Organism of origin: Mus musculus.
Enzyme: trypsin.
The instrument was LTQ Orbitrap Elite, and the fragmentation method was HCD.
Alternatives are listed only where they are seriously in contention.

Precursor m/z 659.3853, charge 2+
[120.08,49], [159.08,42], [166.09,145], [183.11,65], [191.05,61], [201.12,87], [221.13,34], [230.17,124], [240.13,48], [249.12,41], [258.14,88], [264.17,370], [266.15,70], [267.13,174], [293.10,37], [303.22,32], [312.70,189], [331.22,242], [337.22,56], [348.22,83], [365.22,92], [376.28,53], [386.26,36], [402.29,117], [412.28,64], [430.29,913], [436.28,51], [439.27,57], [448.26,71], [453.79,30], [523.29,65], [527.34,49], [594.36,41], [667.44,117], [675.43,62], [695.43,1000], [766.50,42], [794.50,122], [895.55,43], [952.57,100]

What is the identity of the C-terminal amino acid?
Phenylalanine (F)

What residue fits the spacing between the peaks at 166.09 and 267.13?
Measured gap 101.04 versus residue mass 101.05: a match to threonine (T).

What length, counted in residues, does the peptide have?
Peptide length = 11 residues.

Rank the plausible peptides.
(tmt)-TVPPAVTGVTF
Match probability: 99%
Next best: none

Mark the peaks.
- y1 +F, 166.09
- y2 +T, 267.13
- b1 +(tmt)-T, 331.22
- b2 +V, 430.29
- b3 +P, 527.34
- b5 +PA, 695.43
- b6 +V, 794.50
- b7 +T, 895.55
- b8 +G, 952.57
- y2-H2O, 249.12
- b2-H2O, 412.28
- a1, 303.22
- a2, 402.29
- a5, 667.44
- a6, 766.50
- int. TG, 159.08
- int. VT-H2O, 183.11
- int. VT, 201.12
- int. VTG-H2O, 240.13
- int. VTG, 258.14
- int. PPA, 266.15
- int. VPPA, 365.22
- int. PPAVTG, 523.29
- imm. F, 120.08
- intact tag, 230.17

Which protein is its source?
Fructose-bisphosphate aldolase A (Aldoa, P05064), residues 260 to 270.

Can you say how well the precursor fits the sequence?
From the calculated m/z, 659.3844, an error of +1.3 ppm follows.

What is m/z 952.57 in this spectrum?
The peak at m/z 952.57 is b8: the first 8 residues (TVPPAVTG), charge 1+.

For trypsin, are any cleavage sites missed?
No missed cleavages.